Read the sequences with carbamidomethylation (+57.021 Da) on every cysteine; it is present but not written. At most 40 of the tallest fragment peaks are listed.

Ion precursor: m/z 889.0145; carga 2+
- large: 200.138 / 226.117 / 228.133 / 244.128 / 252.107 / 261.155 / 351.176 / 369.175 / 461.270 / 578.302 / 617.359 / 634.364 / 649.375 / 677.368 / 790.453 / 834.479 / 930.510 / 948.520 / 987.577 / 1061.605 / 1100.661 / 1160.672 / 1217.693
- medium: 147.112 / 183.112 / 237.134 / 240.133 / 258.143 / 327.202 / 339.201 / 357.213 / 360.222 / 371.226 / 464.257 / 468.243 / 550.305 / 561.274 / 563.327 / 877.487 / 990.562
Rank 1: NLVGGHVISALVGVTVNK (99%)
Chemical formula: C79H137N23O23
Cleavages seen: 14 of 17
Protein's organism: Flavobacterium johnsoniae
Residues the ladder does not order: N1-L2, G4-H6
Fragment annotation: 261.155 y(2), 200.138 a(2), 578.302 b(6), 1061.605 b(11), 228.133 b(2), 677.368 b(7), 948.520 b(10), 617.359 y(6), 461.270 y(4), 1217.693 b(13), 351.176 int(VGGH), 790.453 b(8), 987.577 y(10), 1100.661 y(11), 930.510 b(10)-H2O, 649.375 a(7), 244.128 y(2)-NH3, 1160.672 b(12), 252.107 int(GGH), 550.305 a(6), 237.134 int(HV), 877.487 b(9), 327.202 b(3), 360.222 y(3), 240.133 int(GVT-H2O), 258.143 int(GVT), 371.226 int(VISA), 147.112 y(1), 561.274 b(6)-NH3, 357.213 int(VGVT)

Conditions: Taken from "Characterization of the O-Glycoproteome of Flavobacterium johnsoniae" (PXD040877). Taxon: Flavobacterium johnsoniae UW101. Sample details: strain: UW101; material: soluble fraction; extract: SDS-PAGE gel bands, trypsin digest. Proteins were digested with trypsin. Recorded on Orbitrap Fusion Lumos.